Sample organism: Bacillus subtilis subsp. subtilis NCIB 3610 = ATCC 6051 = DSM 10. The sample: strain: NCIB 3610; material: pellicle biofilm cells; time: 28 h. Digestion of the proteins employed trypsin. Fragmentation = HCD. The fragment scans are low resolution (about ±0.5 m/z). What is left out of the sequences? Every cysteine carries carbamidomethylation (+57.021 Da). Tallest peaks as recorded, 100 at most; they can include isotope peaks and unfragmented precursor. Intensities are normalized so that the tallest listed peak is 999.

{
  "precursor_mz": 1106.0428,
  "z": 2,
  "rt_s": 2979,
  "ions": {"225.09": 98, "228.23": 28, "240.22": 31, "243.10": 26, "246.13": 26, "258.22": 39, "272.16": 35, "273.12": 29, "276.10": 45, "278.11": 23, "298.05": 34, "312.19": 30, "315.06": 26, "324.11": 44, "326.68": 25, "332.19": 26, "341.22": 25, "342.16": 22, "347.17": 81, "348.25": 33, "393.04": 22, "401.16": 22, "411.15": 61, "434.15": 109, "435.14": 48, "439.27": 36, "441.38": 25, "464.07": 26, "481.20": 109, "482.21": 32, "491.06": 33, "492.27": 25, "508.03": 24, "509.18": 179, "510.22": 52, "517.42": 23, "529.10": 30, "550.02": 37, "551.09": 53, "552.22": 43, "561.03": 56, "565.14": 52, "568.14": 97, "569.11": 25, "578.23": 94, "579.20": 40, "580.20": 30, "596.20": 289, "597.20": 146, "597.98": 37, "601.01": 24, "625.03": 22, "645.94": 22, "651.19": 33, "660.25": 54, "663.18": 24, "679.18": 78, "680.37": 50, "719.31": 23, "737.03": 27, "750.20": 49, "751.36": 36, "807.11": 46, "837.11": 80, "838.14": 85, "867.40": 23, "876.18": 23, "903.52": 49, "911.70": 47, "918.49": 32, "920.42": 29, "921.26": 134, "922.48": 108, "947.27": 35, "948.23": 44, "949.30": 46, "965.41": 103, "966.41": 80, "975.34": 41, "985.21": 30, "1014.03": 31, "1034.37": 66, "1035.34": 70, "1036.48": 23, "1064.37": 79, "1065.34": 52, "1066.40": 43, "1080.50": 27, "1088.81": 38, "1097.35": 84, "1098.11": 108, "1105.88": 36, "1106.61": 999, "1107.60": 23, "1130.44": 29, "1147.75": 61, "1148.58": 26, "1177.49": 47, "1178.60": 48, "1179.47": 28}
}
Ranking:
1. GQGEHSPLDILVQSANMSAEK, almost certain, 99%
PTMs: none
Formula: C92H151N27O34S
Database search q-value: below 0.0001
Protein match: Uncharacterized protein YkrK (ykrK, O31656)
Residues: 20-40
Organism: Bacillus subtilis
Fragment ions: 276.10 is y_2+, 347.17 is y_3+, 434.15 is y_4+, 565.14 is y_5+, 679.18 is y_6+, 750.20 is y_7+, 837.11 is y_8+, 965.41 is y_9+, 1064.37 is y_10+, 1177.49 is y_11+, 645.94 is y_12++, 243.10 is b_3+, 509.18 is b_5+, 596.20 is b_6+, 921.26 is b_9+, 1034.37 is b_10+, 225.09 is b_3-H2O+, 491.06 is b_5-H2O+, 578.23 is b_6-H2O+, 1130.44 is b_11-NH3+, 481.20 is a_5+, 568.14 is a_6+, 510.22 is b_5+ 13C, 597.20 is b_6+ 13C, 966.41 is y_9+ 13C, 1065.34 is y_10+ 13C